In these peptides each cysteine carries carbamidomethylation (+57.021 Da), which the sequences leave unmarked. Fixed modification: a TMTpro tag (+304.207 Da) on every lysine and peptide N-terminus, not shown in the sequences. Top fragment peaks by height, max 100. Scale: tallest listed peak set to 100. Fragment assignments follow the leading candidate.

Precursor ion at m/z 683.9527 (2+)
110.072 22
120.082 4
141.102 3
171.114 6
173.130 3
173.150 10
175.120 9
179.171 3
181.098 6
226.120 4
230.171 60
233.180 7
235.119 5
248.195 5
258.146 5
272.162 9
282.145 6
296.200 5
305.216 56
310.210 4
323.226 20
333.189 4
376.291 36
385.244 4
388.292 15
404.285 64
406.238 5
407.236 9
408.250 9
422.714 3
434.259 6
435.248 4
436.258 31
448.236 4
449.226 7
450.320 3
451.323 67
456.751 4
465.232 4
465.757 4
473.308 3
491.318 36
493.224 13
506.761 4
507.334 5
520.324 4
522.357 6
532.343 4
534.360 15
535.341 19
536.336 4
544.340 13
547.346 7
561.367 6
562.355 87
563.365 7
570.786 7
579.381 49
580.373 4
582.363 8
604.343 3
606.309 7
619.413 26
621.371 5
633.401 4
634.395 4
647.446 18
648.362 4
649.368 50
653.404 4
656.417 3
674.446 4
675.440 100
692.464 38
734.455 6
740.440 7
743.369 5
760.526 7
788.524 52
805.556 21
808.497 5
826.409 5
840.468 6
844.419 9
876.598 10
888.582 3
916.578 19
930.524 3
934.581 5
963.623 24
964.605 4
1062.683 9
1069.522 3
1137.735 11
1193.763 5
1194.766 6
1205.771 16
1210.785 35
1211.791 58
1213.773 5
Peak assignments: 451.323 y1, 579.381 y2, 692.464 y3, 805.556 y4, 963.623 y6, 404.285 b1, 491.318 b2, 562.355 b3, 675.440 b4, 788.524 b5, 916.578 b6, 561.367 y2-H2O, 473.308 b2-H2O, 544.340 b3-H2O, 376.291 a1, 534.360 a3, 647.446 a4, 760.526 a5, 888.582 a6, 272.162 internal SAL, 385.244 internal SALI, 305.216 tag ion
Best candidate: VSALIQK
ID confidence: very strong, 99%
Runners-up: none found
PTMs: only the fixed ones
Chemical formula: C50[13C]14H113N11[15N]4O16
Intensity explained: 50%
Backbone bonds with an ion: 6 of 6
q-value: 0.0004
Protein's organism: Mus musculus
Precursor neutral mass: 1365.891 Da
Order taken from the database: none

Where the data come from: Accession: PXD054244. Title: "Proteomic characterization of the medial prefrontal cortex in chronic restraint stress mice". Organism: Mus musculus. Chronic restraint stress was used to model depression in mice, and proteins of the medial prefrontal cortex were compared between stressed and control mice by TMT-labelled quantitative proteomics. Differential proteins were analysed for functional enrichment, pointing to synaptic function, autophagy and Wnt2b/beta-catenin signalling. Recorded for this sample: material: medial prefrontal cortex. Proteolysis: trypsin. Instrument for these spectra: Orbitrap Fusion Lumos.